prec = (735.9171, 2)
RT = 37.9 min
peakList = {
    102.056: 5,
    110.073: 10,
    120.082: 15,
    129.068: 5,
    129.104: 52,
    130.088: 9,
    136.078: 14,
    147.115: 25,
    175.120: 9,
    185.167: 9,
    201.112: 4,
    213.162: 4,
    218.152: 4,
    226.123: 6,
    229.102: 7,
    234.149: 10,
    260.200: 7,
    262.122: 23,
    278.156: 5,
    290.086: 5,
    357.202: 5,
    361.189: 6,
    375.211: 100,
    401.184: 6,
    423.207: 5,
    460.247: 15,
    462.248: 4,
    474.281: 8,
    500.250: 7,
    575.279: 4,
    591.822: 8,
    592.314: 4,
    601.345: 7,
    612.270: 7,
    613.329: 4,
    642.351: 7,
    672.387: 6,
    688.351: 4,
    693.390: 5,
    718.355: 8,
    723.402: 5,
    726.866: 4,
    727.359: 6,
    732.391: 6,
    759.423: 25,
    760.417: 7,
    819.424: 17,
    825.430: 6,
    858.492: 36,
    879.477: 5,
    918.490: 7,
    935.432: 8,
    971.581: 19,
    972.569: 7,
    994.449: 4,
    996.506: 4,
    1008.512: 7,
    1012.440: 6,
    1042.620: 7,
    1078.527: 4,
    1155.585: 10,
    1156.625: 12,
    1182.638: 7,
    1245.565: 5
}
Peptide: VSQNAIVSAAGNIAR
Chance of being right: 99%
Elemental formula: C61H107N21O21
Calculated mass: 1469.7950 Da
Mass error: +16.7 ppm
Intensity explained: 20%
Backbone bonds with an ion: 8 of 14
Species: Homo sapiens
Peptide ends: one end was not made by the enzyme
Order taken from the database: V1-Q3, A10-A14
Annotation: y1 at 175.120; y6 at 601.345; y7 at 672.387; y8 at 759.423; y9 at 858.492; y10 at 971.581; y11 at 1042.620; y12 at 1156.625; b5 at 500.250; b6 at 613.329

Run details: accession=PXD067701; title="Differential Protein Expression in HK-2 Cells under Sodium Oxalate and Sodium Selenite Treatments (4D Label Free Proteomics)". Biological source: Homo sapiens. Conditions of this sample: strain: HK-2; material: cells. The peptides result from digestion with trypsin. The spectra come from Q Exactive, and fragmentation was by HCD.